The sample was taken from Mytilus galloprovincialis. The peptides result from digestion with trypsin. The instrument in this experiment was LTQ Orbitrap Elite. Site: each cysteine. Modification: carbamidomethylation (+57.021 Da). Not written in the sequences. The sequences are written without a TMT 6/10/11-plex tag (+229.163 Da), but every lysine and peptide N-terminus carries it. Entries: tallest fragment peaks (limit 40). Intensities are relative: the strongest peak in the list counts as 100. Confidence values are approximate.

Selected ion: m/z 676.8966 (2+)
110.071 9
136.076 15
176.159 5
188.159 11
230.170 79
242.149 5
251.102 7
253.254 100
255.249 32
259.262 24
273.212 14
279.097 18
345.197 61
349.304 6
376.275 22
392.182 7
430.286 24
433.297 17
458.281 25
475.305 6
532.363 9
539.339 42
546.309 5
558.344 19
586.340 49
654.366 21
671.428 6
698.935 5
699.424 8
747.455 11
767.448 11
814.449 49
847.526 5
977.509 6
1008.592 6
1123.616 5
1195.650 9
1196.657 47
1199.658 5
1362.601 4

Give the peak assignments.
376.28,y1
539.34,y2
654.37,y3
767.45,y4
1008.59,y6
345.20,b1
458.28,b2
586.34,b3
699.42,b4
814.45,b5
977.51,b6
430.29,a2
558.34,a3
671.43,a4
242.15,internal-LQ
251.10,internal-DY-CO
279.10,internal-DY
392.18,internal-LDY
136.08,imm. Y
230.17,whole tag

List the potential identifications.
DLQLDYK, 98%

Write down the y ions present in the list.
y1, y2, y3, y4 and y6.

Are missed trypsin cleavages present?
No, none.